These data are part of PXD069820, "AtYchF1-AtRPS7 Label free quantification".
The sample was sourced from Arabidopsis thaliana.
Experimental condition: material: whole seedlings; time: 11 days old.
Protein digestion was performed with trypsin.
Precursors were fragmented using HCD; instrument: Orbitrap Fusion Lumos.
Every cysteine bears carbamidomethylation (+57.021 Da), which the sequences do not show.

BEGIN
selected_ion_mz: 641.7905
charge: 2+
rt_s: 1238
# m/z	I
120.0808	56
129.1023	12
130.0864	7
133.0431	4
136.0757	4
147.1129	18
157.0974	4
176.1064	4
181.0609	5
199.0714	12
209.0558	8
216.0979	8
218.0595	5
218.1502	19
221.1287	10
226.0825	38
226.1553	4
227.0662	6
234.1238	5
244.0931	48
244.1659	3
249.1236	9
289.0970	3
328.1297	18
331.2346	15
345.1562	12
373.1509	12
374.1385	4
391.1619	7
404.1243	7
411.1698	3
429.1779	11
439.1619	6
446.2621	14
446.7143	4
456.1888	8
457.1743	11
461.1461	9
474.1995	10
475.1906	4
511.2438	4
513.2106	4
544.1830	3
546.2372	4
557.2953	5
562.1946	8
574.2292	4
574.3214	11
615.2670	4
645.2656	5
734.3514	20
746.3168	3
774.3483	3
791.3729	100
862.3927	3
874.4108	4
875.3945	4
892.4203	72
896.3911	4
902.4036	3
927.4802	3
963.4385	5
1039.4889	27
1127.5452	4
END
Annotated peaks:
147.1129 y(1)+
218.1502 y(2)+
331.2346 y(3)+
446.2621 y(4)+
574.3214 y(5)+
734.3514 y(6)+
791.3729 y(7)+
892.4203 y(8)+
446.7143 y(8)++
1039.4889 y(9)+
244.0931 b(2)+
391.1619 b(3)+
129.1023 y(1)-H2O+
130.0864 y(1)-NH3+
557.2953 y(5)-NH3+
774.3483 y(7)-NH3+
874.4108 y(8)-H2O+
875.3945 y(8)-NH3+
511.2438 y(9)-H2O++
226.0825 b(2)-H2O+
227.0662 b(2)-NH3+
373.1509 b(3)-H2O+
374.1385 b(3)-NH3+
474.1995 b(4)-H2O+
216.0979 a(2)+
218.0595 int. GC
221.1287 int. FT-CO
249.1236 int. FT
289.0970 int. CQ
404.1243 int. CQD
461.1461 int. GCQD
120.0808 Imm-F
133.0431 Imm-C(cam)
Proposed sequence: ENFTGCQDLAK
Probability correct: 99%
Modifications: only the fixed ones
Chemical formula: C53H83N15O20S
Mass error: +0.4 ppm
Bond coverage: 9 of 10
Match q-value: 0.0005
Specificity: one end was not made by the enzyme
Residues the ladder does not order: E1-N2